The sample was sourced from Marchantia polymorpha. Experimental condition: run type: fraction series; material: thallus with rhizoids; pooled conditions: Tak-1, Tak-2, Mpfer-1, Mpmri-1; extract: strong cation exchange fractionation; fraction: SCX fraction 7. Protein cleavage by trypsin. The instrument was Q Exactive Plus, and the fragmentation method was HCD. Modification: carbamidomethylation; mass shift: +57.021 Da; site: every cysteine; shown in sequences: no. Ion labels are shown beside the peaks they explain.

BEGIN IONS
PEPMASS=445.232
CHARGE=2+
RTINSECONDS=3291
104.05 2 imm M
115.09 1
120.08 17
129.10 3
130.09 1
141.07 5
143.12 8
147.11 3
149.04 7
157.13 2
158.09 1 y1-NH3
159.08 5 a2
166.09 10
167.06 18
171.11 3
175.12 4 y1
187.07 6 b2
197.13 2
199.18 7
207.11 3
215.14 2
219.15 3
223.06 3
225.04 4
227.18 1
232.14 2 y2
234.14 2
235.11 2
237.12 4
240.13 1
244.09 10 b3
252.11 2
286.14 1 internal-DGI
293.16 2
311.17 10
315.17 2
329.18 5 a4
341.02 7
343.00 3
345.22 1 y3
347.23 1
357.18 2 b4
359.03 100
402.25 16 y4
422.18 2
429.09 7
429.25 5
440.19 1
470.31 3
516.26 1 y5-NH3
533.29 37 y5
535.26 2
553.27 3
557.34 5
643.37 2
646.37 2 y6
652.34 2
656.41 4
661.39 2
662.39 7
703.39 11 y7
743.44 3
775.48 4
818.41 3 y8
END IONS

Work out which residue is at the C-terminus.
Arginine [R].

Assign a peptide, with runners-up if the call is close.
* ADGIMGLGR | 99%
Probably co-isolated: FSVSPVVR (2+), giving 235.11 is b2 | 470.31 is y4 | 557.34 is y5 | 656.41 is y6 | 743.44 is y7